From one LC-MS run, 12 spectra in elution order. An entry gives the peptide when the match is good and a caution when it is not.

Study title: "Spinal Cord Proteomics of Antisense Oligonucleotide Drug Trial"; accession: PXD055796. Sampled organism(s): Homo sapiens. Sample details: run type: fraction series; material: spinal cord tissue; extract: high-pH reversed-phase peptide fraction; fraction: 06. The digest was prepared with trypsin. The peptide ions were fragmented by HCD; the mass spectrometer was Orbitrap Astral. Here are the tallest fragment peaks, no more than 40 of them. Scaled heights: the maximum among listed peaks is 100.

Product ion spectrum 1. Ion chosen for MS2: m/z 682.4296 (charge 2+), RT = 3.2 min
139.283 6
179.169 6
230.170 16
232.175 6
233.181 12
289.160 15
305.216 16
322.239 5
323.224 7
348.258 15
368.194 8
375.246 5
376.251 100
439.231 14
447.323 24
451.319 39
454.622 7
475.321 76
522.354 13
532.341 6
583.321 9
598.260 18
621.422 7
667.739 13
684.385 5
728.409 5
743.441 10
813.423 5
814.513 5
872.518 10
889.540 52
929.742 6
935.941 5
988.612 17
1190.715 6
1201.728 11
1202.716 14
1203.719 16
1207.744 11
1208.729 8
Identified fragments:
451.319,y1 +K[+304.2071]
522.354,y2 +A
621.422,y3 +V
889.540,y6 +PGN
988.612,y7 +V
376.251,b1 +[+304.2071]-A
475.321,b2 +V
743.441,b5 +PGN
872.518,y6-NH3
348.258,a1
447.323,a2
368.194,internal-VPGN
439.231,internal-PGNVA
305.216,tag ion
Peptide matches:
- [+304.2071]-AVPGNVAK[+304.2071] - likely

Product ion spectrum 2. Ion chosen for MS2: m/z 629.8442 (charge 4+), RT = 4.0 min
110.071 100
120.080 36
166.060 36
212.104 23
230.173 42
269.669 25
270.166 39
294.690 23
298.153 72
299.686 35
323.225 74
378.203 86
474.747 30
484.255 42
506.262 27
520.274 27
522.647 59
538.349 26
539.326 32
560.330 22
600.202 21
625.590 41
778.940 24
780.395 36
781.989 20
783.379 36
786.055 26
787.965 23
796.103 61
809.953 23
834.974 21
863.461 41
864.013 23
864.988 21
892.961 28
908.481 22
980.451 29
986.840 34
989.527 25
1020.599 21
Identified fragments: no assignments
Peptide matches: unknown

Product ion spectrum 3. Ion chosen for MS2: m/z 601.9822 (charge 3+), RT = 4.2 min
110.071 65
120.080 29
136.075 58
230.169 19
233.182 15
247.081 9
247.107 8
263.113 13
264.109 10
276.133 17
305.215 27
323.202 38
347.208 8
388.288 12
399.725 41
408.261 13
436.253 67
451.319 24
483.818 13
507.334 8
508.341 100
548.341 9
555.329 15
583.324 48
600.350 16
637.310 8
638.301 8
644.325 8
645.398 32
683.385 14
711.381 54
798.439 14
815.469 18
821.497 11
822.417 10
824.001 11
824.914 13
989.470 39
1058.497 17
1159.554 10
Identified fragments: no assignments
Peptide matches: unassigned

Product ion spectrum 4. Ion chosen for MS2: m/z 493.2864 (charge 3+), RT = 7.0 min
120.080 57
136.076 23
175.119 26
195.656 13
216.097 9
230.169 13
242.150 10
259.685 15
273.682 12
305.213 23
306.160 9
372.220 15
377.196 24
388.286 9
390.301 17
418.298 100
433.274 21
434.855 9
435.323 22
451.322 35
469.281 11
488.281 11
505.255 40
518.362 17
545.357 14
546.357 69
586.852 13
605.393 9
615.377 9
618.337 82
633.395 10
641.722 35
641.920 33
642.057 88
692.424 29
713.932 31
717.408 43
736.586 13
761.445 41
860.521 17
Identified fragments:
175.119,y1 +R
306.160,y2 +M
377.196,y3 +A
505.255,y4 +Q
618.337,y5 +L
717.408,y6 +V
418.298,b1 +[+304.2071]-L
546.357,b2 +Q
633.395,b3 +S
761.445,b4 +Q
860.521,b5 +V
615.377,b3-H2O
390.301,a1
518.362,a2
605.393,a3
216.097,internal-QS
242.150,internal-LQ
305.213,tag ion
Peptide matches:
- [+304.2071]-LQSQVLQAMR - confident
Molecular formula: C57[13C]7H113N17[15N]2O18S
Protein's organism: Homo sapiens

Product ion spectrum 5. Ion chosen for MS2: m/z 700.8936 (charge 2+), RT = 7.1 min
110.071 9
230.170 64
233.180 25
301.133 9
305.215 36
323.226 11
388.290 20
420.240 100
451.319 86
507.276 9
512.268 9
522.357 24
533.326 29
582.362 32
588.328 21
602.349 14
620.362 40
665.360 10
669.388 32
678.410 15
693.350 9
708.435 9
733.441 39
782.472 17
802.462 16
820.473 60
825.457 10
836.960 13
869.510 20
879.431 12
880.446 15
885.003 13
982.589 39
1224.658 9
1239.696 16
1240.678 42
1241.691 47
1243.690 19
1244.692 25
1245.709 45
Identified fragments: no assignments
Peptide matches: unidentified

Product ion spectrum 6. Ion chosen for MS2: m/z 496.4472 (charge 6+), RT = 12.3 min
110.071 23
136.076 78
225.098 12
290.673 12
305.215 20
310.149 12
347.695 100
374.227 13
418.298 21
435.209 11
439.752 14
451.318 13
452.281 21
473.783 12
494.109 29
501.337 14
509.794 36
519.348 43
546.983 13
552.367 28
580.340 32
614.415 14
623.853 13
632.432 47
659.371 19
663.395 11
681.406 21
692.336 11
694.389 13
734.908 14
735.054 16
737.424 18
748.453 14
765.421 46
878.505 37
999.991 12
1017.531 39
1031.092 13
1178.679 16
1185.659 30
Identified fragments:
451.318,y1 +K[+304.2071]
552.367,y2 +T
681.406,y3 +E
509.794,y6(2+) +SHI
623.853,y8(2+) +DL
659.371,y9(2+) +A
418.298,b1 +[+304.2071]-L
519.348,b2 +T
632.432,b3 +L
663.395,y3-H2O
501.337,b2-H2O
614.415,b3-H2O
734.908,b11-H2O(2+)
225.098,internal-SH
310.149,internal-AHT
110.071,Imm-H
136.076,Imm-Y
305.215,tag ion
Peptide matches:
- [+304.2071]-LTLYDIAHTPGVAADLSHIETK[+304.2071] - probable
Molecular formula: C122[13C]14H219N29[15N]4O40
Protein's organism: Homo sapiens

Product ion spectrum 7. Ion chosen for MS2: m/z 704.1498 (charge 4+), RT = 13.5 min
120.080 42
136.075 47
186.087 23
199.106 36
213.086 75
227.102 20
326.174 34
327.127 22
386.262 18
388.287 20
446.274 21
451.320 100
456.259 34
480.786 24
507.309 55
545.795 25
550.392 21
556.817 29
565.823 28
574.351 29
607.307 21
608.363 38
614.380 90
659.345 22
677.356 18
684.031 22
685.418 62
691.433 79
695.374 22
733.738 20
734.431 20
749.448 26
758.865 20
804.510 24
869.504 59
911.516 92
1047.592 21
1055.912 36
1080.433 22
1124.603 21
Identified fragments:
451.320,y1 +K[+304.2071]
614.380,y2 +Y
685.418,y3 +A
911.516,y5 +PE
456.259,y5(2+)
691.433,b4
804.510,b5 +L
574.351,b3-H2O
1047.592,b8-H2O
186.087,internal-AN
199.106,internal-PE-CO
213.086,internal-PD
227.102,internal-PE
327.127,internal-NPD
136.075,Imm-Y
Peptide matches:
- [+304.2071]-SLSVLSSSTIIANPDIPEAYK[+304.2071] - probable
Molecular formula: C114[13C]14H211N25[15N]4O40
Protein's organism: Homo sapiens

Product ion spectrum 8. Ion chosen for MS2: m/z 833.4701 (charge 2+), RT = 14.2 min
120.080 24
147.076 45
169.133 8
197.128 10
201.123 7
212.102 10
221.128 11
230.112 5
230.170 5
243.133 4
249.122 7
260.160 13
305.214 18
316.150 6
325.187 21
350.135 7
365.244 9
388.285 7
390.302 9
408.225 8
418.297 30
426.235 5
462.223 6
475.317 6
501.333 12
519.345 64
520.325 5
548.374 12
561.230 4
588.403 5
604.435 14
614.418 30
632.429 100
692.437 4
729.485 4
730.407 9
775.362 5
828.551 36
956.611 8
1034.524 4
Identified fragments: no assignments
Peptide matches: no confident match

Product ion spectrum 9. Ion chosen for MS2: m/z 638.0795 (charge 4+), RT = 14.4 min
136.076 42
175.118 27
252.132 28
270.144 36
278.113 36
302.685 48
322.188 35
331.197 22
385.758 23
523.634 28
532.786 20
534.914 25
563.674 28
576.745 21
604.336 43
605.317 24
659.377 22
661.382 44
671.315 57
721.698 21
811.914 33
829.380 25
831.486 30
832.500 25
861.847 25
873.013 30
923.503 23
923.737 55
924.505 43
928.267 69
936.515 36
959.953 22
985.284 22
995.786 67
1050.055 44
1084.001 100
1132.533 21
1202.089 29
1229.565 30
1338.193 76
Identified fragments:
175.118,y1 +R
322.188,y2 +F
671.315,y5 +SFD
829.380,y7 +SA
1229.565,y11
661.382,b4
831.486,b6 +VA
252.132,internal-PAT-H2O
270.144,internal-PAT
136.076,Imm-Y
Peptide matches:
- [+304.2071]-LEGGVAYNVIPATMSASFDFR - probable
Molecular formula: C109[13C]7H178N26[15N]2O34S
Protein's organism: Homo sapiens

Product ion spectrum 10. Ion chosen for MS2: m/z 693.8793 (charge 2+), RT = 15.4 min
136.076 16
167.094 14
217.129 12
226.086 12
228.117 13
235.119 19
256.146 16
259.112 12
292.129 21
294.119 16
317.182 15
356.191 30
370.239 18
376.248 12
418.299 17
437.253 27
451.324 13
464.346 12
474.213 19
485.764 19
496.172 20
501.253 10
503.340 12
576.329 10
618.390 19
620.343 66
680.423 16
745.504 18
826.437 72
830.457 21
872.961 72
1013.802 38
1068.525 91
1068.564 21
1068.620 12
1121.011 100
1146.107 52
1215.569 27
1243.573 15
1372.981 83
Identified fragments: no assignments
Peptide matches: no reliable match

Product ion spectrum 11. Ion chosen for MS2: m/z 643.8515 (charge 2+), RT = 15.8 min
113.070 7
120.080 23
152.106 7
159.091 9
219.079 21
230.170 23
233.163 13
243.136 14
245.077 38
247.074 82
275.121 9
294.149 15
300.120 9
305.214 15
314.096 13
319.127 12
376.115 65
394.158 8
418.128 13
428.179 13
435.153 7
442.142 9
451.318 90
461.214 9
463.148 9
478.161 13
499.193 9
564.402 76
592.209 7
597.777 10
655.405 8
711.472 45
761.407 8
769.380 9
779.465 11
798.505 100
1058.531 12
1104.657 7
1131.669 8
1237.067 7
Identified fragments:
451.318,y1 +K[+304.2071]
564.402,y2 +L
711.472,y3 +F
120.080,Imm-F
305.214,tag ion
Peptide matches:
- [+42.0106]-AM[+15.9949]VSEFLK[+304.2071] - unlikely

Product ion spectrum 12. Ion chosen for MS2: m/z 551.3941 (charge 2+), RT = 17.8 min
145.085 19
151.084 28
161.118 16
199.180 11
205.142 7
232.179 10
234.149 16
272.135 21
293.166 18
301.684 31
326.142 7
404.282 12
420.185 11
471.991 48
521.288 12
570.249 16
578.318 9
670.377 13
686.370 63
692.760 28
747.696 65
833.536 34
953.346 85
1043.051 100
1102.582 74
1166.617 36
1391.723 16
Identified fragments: no assignments
Peptide matches: none found